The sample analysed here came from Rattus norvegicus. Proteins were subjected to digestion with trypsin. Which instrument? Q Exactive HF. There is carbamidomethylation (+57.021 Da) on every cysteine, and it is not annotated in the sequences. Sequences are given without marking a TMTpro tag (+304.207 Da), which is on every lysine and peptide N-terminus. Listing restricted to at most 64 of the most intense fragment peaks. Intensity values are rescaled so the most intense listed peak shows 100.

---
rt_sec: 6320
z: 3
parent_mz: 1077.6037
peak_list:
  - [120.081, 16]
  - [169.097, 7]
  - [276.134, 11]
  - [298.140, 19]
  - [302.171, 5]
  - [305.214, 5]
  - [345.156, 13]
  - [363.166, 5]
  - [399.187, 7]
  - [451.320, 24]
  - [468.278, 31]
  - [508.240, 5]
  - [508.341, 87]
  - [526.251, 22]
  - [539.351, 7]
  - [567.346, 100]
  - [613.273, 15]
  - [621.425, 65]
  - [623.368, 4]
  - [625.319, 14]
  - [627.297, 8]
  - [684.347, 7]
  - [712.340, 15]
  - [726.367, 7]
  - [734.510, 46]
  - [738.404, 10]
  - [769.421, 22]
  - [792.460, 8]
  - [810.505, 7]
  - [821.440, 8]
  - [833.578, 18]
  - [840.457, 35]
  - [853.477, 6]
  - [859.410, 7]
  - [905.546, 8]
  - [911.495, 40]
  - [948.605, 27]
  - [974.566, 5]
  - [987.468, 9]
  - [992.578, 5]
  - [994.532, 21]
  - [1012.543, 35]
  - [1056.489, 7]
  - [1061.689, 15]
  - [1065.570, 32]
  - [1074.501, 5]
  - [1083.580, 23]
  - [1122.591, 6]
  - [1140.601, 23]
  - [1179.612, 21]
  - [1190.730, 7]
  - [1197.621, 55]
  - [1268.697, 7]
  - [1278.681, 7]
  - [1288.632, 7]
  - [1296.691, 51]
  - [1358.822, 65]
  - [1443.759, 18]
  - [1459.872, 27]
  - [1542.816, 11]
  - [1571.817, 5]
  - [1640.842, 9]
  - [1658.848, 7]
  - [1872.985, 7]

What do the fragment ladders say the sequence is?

With m/z 1077.6037 and charge 3+, the precursor has a neutral mass of 3229.789 Da.

Reading the y ions from the C-terminus, with water plus a proton (19.018) as the start:
y1 451.320: +432.302 = K(+304.21)
y2 508.341: +57.021 = G
y3 621.425: +113.084 = L/I
y4 734.510: +113.085 = L/I
y5 833.578: +99.068 = V
y6 948.605: +115.027 = D
y7 1061.689: +113.084 = L/I
y8 1190.730: +129.041 = E
y10 1358.822: +168.092 = a gap that could be A + P
y11 1459.872: +101.050 = T
From the last y ion to the whole peptide (MH+): 1770.92 = an unread stretch

Starting from a proton (1.007), the b series reads from the N-terminus:
b1 468.278: +467.271 = Y with the terminal +304.21
b2 567.346: +99.068 = V
b(n) 769.421: +202.075 = a gap that could be A + M, or D + S
b(n) 840.457: +71.036 = A
b(n) 911.495: +71.038 = A
b(n) 1012.543: +101.048 = T
b(n) 1083.580: +71.037 = A
b(n) 1140.601: +57.021 = G
b(n) 1197.621: +57.020 = G
b(n) 1296.691: +99.070 = V
b(n) 1443.759: +147.068 = F
b(n) 1571.817: +128.058 = Q
b(n) 1658.848: +87.031 = S
b(n) 1872.985: +214.137 = a gap that could be L/I + T

Across the two ladders, b 1658.848 to the complement of y 1459.872: 113.08 = L/I

What the steps support is YV[202.075]AATAGGVFQSLT[168.092]ELDVLLGK; they leave the rest open. L = Leu or Ile.

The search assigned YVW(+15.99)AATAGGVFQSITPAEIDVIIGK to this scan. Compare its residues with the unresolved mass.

Gap 202.075 -> W(+15.99) (202.074)
Gap 168.092 -> PA (168.090)
Whole peptide: calculated 3229.788 Da, measured 3229.789.

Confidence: 90%
Fragment matches:
y1	451.32
y2	508.34
y3	621.43
y4	734.51
y5	833.58
y6	948.61
y7	1061.69
y8	1190.73
y10	1358.82
y11	1459.87
b1	468.28
b2	567.35
b3	769.42
b4	840.46
b5	911.50
b6	1012.54
b7	1083.58
b8	1140.60
b9	1197.62
b10	1296.69
b11	1443.76
b12	1571.82
b13	1658.85
b15	1872.99
b6-H2O	994.53
b7-H2O	1065.57
b8-H2O	1122.59
b9-H2O	1179.61
b10-H2O	1278.68
b13-H2O	1640.84
a2	539.35
a10	1268.70
int(PA)	169.10
int(FQ)	276.13
int(PAE)	298.14
int(SIT)	302.17
int(W(+15.99)AA)	345.16
int(FQS)	363.17
int(TPAE)	399.19
int(PAEID)	526.25
int(PAEIDV)	625.32
immonium F	120.08
intact tag	305.21